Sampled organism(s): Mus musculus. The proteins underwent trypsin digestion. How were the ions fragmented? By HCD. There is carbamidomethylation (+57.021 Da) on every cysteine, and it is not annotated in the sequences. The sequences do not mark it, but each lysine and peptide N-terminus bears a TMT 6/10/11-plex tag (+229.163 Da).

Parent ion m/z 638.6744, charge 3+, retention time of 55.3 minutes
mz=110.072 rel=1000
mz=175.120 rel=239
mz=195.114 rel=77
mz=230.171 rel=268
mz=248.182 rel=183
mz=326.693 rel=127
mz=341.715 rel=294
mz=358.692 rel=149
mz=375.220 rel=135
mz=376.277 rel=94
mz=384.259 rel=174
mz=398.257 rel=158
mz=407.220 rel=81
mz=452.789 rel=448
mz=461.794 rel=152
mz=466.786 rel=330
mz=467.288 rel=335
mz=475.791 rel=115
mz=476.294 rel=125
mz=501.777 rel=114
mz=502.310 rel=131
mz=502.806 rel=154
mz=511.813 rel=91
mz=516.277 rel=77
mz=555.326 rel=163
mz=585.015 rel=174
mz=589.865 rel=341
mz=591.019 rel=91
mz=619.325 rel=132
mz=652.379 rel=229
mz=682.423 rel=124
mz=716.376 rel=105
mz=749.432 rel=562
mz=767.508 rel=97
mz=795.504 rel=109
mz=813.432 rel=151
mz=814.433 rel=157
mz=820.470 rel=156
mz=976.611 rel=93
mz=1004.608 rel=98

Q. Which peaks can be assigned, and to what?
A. y1 = 175.120, y5 = 619.325, y6 = 716.376, y6²⁺ = 358.692, y7 = 813.432, y7²⁺ = 407.220, y5-CH4SO = 555.326, y6-CH4SO = 652.379, y6-CH4SO²⁺ = 326.693, y7-CH4SO = 749.432, y7-CH4SO²⁺ = 375.220, y8-CH4SO = 820.470, b4-H3PO4 = 682.423, b4-H3PO4²⁺ = 341.715, b5-H3PO4 = 795.504, b5-H3PO4²⁺ = 398.257, b6-H3PO4²⁺ = 466.786, b7-H3PO4²⁺ = 502.310, H immonium = 110.072, tag ion = 230.171, b6-H3PO4²⁺ 13C = 467.288, b7-H3PO4²⁺ 13C = 502.806, y7 13C = 814.433

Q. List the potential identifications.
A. RVQS(+79.97)LHAPPPSM(+15.99)IR
Conf.: very strong
Other contenders: n/a

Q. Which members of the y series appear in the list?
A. y1, y5, y6 and y7.

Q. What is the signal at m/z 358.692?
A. mz=358.692; ion=y6²⁺; description=the last 6 residues (PPSMIR), charge 2+